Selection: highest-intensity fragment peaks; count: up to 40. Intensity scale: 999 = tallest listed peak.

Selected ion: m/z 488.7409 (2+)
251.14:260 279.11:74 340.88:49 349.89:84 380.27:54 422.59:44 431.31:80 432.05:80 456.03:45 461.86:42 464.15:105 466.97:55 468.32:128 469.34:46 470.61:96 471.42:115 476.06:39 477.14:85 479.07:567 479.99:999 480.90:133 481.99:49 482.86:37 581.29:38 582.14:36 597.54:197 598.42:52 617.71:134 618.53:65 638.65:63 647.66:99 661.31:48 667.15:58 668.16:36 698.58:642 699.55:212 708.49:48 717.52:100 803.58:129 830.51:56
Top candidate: DYTEAHLK
Match confidence: firm
Competing matches: none close
Formula: C43H65N11O15; Precursor error: +1.1 ppm; Intensity explained: 55%; Bond coverage: 5 of 7; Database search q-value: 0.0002; Neutral mass: 975.467 Da; Residues the ladder does not order: D1-Y2, A5-H6
Fragment ions: a2 at 251.14, b2 at 279.11, y6^2+ at 349.89, b3 at 380.27, y4 at 468.32, y4 M+1 at 469.34, prec-H2O^2+ at 479.99, y5 at 597.54, y5 M+1 at 598.42, y6 at 698.58, y6 M+1 at 699.55, b6 at 717.52, b7 at 830.51

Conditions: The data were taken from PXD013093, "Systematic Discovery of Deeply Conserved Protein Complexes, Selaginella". The sample is from Selaginella moellendorffii. Experimental condition: run type: fraction series; material: green tissue; extract: native protein extract, size exclusion chromatography; fraction: SEC fraction 04. Enzyme used for proteolysis: trypsin. Acquired on Orbitrap Fusion Lumos. The fragment scans are low resolution (about ±0.5 m/z).